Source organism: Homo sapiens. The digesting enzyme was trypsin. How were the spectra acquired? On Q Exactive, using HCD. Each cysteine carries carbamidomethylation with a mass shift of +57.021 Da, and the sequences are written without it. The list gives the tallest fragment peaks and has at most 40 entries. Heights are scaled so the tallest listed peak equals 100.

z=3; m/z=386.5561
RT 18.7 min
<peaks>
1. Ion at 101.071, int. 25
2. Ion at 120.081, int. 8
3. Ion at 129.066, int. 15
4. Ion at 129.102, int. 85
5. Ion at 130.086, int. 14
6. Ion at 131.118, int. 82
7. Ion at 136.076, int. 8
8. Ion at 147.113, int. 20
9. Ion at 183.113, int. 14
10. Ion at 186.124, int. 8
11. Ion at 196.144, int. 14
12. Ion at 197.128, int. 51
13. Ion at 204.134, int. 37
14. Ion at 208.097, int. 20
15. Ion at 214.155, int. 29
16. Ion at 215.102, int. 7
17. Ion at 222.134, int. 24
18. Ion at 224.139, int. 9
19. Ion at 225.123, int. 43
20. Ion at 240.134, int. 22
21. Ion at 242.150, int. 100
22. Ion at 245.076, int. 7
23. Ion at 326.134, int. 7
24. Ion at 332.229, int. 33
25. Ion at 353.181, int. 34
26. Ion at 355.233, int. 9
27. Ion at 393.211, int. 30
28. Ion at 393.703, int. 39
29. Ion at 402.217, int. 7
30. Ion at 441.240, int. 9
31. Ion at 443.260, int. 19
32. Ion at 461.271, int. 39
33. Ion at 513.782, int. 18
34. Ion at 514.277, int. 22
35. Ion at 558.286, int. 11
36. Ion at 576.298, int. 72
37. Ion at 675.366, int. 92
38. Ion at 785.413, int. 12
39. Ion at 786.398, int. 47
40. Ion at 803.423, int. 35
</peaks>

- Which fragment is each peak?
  [(147.113, "y1 +K"), (204.134, "y2 +G"), (332.229, "y3 +K"), (461.271, "y4 +E"), (576.298, "y5 +D"), (675.366, "y6 +V"), (803.423, "y7 +Q"), (402.217, "y7 2+"), (242.150, "b2 +LQ"), (355.233, "b3 +I"), (129.102, "y1-H2O"), (130.086, "y1-NH3"), (186.124, "y2-H2O"), (443.260, "y4-H2O"), (222.134, "y4-H2O 2+"), (558.286, "y5-H2O"), (785.413, "y7-H2O"), (786.398, "y7-NH3"), (393.211, "y7-H2O 2+"), (393.703, "y7-NH3 2+"), (513.782, "y9-H2O 2+"), (514.277, "y9-NH3 2+"), (224.139, "b2-H2O"), (225.123, "b2-NH3"), (214.155, "a2"), (215.102, "int VD"), (245.076, "int DE"), (101.071, "imm Q")]

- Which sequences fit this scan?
  LQIQVDEKGK
Est. probability: 99%

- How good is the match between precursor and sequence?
  Since the calculated m/z is 386.5557, the error works out to +1.1 ppm.